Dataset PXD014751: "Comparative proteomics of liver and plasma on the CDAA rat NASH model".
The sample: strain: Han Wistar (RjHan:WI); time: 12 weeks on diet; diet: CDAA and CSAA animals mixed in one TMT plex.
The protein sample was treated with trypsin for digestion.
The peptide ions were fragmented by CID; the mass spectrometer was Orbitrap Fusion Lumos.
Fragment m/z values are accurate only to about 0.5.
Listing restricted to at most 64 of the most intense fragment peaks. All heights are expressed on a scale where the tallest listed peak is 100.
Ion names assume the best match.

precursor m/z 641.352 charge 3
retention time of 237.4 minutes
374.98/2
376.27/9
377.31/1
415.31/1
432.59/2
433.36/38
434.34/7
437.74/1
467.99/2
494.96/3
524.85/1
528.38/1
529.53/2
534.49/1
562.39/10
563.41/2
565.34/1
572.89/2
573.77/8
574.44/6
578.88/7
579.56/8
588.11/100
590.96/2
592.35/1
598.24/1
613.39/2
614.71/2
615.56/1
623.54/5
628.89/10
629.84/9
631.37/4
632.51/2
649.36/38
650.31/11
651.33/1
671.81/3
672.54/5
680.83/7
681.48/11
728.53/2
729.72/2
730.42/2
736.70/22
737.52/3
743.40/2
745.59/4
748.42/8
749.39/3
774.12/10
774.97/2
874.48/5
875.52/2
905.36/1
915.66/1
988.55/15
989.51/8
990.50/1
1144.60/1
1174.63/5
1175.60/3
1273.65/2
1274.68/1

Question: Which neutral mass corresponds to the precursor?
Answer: Applying (m/z − 1.00728) × 3 yields 1921.034 Da.

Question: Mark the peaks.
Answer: 376.27: y1 +K[TMT6plex], 433.36: y2 +G, 562.39: y3 +E, 649.36: y4 +S, 748.42: y5 +V, 743.40: b5, 874.48: b6 +M, 988.55: b7 +N, 494.96: b7++, 1174.63: b8 +W, 588.11: b8++, 1273.65: b9 +V, 680.83: b10++ +S, 745.59: b11++ +E, 774.12: b12++ +G, 631.37: y4-H2O, 730.42: y5-H2O, 578.88: b8-H2O++, 671.81: b10-H2O++, 736.70: b11-H2O++, 377.31: y1 iso1, 434.34: y2 iso1, 563.41: y3 iso1, 650.31: y4 iso1, 749.39: y5 iso1, 875.52: b6 iso1, 989.51: b7 iso1, 1175.60: b8 iso1, 1274.68: b9 iso1

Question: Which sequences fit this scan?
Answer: [TMT6plex]-ALTDLMNWVSEGK[TMT6plex]
Posterior probability: 99%

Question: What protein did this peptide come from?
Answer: Prostaglandin reductase 1 (Ptgr1, P97584), residues 283 to 295; number of other genes with the same peptide: 1.

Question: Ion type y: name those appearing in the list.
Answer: y1, y2, y3, y4 and y5.

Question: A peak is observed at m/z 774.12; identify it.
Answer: m/z 774.12 represents b12++, namely the first 12 residues (ALTDLMNWVSEG), charge 2+.